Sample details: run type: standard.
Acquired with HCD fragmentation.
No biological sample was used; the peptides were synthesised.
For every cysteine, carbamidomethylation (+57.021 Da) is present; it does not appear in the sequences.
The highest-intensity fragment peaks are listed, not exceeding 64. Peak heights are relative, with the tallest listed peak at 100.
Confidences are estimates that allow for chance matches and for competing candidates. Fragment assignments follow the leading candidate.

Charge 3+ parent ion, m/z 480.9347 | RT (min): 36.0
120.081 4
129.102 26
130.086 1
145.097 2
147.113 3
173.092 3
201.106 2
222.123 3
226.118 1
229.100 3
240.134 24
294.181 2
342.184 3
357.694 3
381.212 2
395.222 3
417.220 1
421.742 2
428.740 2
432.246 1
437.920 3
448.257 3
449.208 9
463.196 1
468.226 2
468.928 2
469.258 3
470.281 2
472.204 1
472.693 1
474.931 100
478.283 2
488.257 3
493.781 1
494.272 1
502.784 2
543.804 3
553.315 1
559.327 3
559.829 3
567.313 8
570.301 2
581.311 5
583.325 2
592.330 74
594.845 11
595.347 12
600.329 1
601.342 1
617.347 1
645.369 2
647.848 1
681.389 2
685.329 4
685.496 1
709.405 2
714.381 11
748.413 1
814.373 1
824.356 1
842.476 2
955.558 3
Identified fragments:
| m/z | ion |
|---|---|
| 147.113 | y1 |
| 294.181 | y2 |
| 381.212 | y3 |
| 567.313 | y5 |
| 714.381 | y6 |
| 357.694 | y6++ |
| 842.476 | y7 |
| 421.742 | y7++ |
| 955.558 | y8 |
| 478.283 | y8++ |
| 543.804 | y9++ |
| 592.330 | y10++ |
| 395.222 | y10+++ |
| 437.920 | y11+++ |
| 647.848 | b11++ |
| 129.102 | y1-H2O |
| 130.086 | y1-NH3 |
| 583.325 | y10-H2O++ |
| 240.134 | b2-H2O |
| 468.226 | b4-H2O |
| 581.311 | b5-H2O |
| 709.405 | b6-H2O |
| 428.740 | b7-H2O++ |
| 474.931 | p-H2O+++ |
| 201.106 | internal PM-CO |
| 229.100 | internal PM |
| 342.184 | internal PML |
| 470.281 | internal KPML |
| 617.347 | internal PMLKF |
| 120.081 | F immonium |
Matches:
1) EKPMLKFSVSFK (99%)
Mods: none; Chemical formula: C68H109N15O17S; Theoretical neutral mass: 1439.7847 Da; Mass error: -1.7 ppm; Bond coverage: 10 of 11; Measured neutral mass: 1439.782 Da